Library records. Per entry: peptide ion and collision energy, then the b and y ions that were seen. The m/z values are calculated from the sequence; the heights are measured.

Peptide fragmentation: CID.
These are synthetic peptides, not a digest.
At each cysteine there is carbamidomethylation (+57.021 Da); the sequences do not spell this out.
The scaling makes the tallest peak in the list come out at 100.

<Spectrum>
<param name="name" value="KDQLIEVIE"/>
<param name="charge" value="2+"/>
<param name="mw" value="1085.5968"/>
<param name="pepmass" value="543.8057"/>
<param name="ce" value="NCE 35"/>
<MZ>243.140 244.129 261.145 360.213 364.203 372.188 413.737 470.279 485.272 489.255 598.356 602.340 715.424 727.398 826.467 843.482 939.551 958.509</MZ>
<I>1 1 35 10 1 2 35 57 9 83 100 8 3 26 94 1 91 1</I>
<ion>"b4^2+" "b2" "y2" "y3" "b6^2+" "b3" "b7^2+" "b8^2+" "b4" "y4" "b5" "y5" "y6" "b6" "b7" "y7" "b8" "y8"</ion>
</Spectrum>

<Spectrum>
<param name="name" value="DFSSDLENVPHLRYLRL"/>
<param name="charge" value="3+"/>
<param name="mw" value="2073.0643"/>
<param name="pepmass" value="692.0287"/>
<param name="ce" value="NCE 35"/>
<MZ>201.147 263.103 288.203 350.135 360.729 401.287 417.271 437.167 485.801 534.327 552.194 564.350 583.861 621.275 640.883 665.278 705.404 720.452 761.946 794.320 819.460 833.536 837.400 862.976 906.492 970.594 971.992 980.026 1007.432 1067.647 1104.484 1354.627</MZ>
<I>1 5 1 3 2 2 2 2 4 28 6 5 7 4 14 14 19 2 10 3 15 5 1 38 100 3 9 3 7 2 1 1</I>
<ion>"y3^2+" "b2" "y2" "b3" "y5^2+" "y3" "y6^2+" "b4" "y7^2+" "y8^2+" "b5" "y4" "y9^2+" "b11^2+" "y10^2+" "b6" "y11^2+" "y5" "y12^2+" "b7" "y13^2+" "y6" "b14^2+" "y14^2+" "y15^2+" "y7" "b16^2+" "y16^2+" "b9" "y8" "b10" "b12"</ion>
</Spectrum>

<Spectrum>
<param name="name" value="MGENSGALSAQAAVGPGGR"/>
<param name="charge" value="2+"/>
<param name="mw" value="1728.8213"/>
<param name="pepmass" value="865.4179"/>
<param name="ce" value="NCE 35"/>
<MZ>289.162 318.112 386.215 432.155 442.241 443.236 519.187 542.299 542.305 576.208 606.328 613.342 647.245 684.379 706.866 760.329 771.387 799.898 812.437 847.361 883.474 918.399 970.506 1046.457 1083.591 1117.494 1154.628 1188.531 1211.649 1287.600 1298.681 1344.621 1412.724 1441.674 1498.695 1555.717 1598.788</MZ>
<I>1 1 16 3 1 100 3 36 36 1 1 38 4 35 3 12 2 2 36 23 36 6 80 12 39 14 11 16 16 62 8 12 1 1 1 2 1</I>
<ion>"y3" "b3" "y4" "b4" "y10^2+" "y5" "b5" "y12^2+" "y6" "b6" "y14^2+" "y7" "b7" "y8" "y16^2+" "b8" "y17^2+" "y18^2+" "y9" "b9" "y10" "b10" "y11" "b11" "y12" "b12" "y13" "b13" "y14" "b14" "y15" "b15" "y16" "b16" "b17" "b18" "y18"</ion>
</Spectrum>

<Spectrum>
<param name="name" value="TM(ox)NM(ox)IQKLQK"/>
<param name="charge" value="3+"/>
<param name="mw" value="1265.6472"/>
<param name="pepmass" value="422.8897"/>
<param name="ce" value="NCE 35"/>
<MZ>147.113 194.631 249.090 258.679 275.171 322.708 363.133 379.250 388.255 452.768 496.749 509.789 510.169 516.350 560.778 583.307 623.253 644.409 751.311 757.493 879.406 992.490 1018.571</MZ>
<I>3 1 6 2 1 1 1 5 5 5 3 100 60 7 5 49 3 4 2 1 1 1 1</I>
<ion>"y1" "y3^2+" "b2" "y4^2+" "y2" "y5^2+" "b3" "y6^2+" "y3" "y7^2+" "b8^2+" "y8^2+" "b4" "y4" "b9^2+" "y9^2+" "b5" "y5" "b6" "y6" "b7" "b8" "y8"</ion>
</Spectrum>

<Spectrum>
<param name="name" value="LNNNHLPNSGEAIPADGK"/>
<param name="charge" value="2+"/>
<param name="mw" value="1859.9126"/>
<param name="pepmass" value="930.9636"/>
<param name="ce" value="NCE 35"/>
<MZ>319.161 342.177 390.198 429.222 456.220 487.251 531.260 578.286 593.279 600.335 631.300 671.372 687.842 703.357 706.363 736.368 760.379 771.887 800.415 803.416 817.400 829.400 857.436 874.422 917.459 944.468 1004.491 1058.511 1061.512 1155.564 1190.555 1261.592 1268.648 1374.676 1405.707 1471.729 1519.750 1542.766 1633.793 1657.793 1714.814</MZ>
<I>3 1 2 1 1 80 1 1 11 6 2 8 2 2 50 1 1 1 1 1 6 3 6 2 3 3 2 2 1 68 7 7 12 100 3 1 1 2 1 12 1</I>
<ion>"y3" "b3" "y4" "y9^2+" "b4" "y5" "b10^2+" "y12^2+" "b5" "y6" "b12^2+" "y7" "b13^2+" "y14^2+" "b6" "b14^2+" "y15^2+" "b15^2+" "y8" "b7" "y16^2+" "b16^2+" "y9" "y17^2+" "b8" "y10" "b9" "y11" "b10" "y12" "b11" "b12" "y13" "b13" "y14" "b14" "y15" "b15" "y16" "b16" "b17"</ion>
</Spectrum>

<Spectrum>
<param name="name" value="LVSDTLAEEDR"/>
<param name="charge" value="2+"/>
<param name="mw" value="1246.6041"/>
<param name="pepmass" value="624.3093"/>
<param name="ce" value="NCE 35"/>
<MZ>175.119 213.160 290.146 300.192 310.138 366.680 415.219 417.204 419.188 474.717 516.266 518.233 548.231 567.767 619.268 629.350 700.388 732.352 829.430 833.400 948.427 958.473 1035.459 1073.500 1134.527</MZ>
<I>1 14 8 5 1 1 14 3 11 1 9 13 18 20 19 1 5 28 5 42 14 3 100 3 2</I>
<ion>"y1" "b2" "y2" "b3" "y5^2+" "y6^2+" "b4" "y7^2+" "y3" "y8^2+" "b5" "y9^2+" "y4" "y10^2+" "y5" "b6" "b7" "y6" "b8" "y7" "y8" "b9" "y9" "b10" "y10"</ion>
</Spectrum>

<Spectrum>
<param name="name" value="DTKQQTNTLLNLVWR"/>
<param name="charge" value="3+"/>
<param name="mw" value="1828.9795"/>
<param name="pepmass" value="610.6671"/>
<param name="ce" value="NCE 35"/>
<MZ>175.119 181.103 217.082 237.121 287.179 301.151 344.200 345.177 351.674 361.198 400.742 408.696 457.285 459.220 460.267 473.235 507.808 515.762 572.304 573.351 601.294 615.354 629.325 685.867 687.394 702.342 735.402 743.412 800.478 807.460 816.385 828.441 913.562 917.432 1014.609 1030.516 1128.652 1143.600 1229.700 1257.643 1370.727 1469.796</MZ>
<I>2 1 2 1 1 1 6 4 3 58 13 3 6 16 76 3 13 34 53 35 10 1 18 93 100 7 70 2 85 13 7 24 11 7 7 9 1 2 1 1 1 1</I>
<ion>"y1" "y2^2+" "b2" "b4^2+" "y4^2+" "b5^2+" "y5^2+" "b3" "b6^2+" "y2" "y6^2+" "b7^2+" "y7^2+" "b8^2+" "y3" "b4" "y8^2+" "b9^2+" "b10^2+" "y4" "b5" "y10^2+" "b11^2+" "b12^2+" "y5" "b6" "b13^2+" "y12^2+" "y6" "y13^2+" "b7" "b14^2+" "y7" "b8" "y8" "b9" "y9" "b10" "y10" "b11" "b12" "b13"</ion>
</Spectrum>